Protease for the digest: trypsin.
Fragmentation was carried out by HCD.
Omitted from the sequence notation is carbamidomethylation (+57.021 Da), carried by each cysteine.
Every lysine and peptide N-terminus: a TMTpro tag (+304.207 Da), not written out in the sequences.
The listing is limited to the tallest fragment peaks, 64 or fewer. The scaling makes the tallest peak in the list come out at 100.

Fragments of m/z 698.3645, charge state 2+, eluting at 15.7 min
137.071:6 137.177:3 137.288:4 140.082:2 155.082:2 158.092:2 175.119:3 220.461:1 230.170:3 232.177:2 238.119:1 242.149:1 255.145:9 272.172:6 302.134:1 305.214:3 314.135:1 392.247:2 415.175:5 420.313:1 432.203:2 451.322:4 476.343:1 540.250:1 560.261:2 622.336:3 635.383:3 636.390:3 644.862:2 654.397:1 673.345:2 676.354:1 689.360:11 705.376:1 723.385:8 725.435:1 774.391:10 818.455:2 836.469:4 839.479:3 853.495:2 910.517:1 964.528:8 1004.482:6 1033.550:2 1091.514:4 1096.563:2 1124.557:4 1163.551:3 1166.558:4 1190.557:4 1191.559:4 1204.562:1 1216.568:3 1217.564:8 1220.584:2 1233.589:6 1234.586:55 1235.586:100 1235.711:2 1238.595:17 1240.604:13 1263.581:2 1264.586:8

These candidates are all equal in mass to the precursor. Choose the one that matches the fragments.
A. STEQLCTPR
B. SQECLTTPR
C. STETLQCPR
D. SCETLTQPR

STETLQCPR, labeled C. How many b and y ions match? 7 for A, 5 for B, 13 for C and 5 for D.

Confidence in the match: 99%
Ion assignments: precursor-H2O++ at 689.360, y6+ at 774.391, y2-NH3+ at 255.145, b4+ at 723.385, b6+ at 964.528, y8+ at 1004.482, y2+ at 272.172, y3-NH3+ at 415.175, b5+ at 836.469, b7+ at 1124.557, whole tag at 305.214, b3+ at 622.336, y1+ at 175.119, b1+ at 392.247, y3+ at 432.203, y1-NH3+ at 158.092, y4+ at 560.261, a7+ at 1096.563, b5-H2O+ at 818.455, y5+ at 673.345, b4-H2O+ at 705.376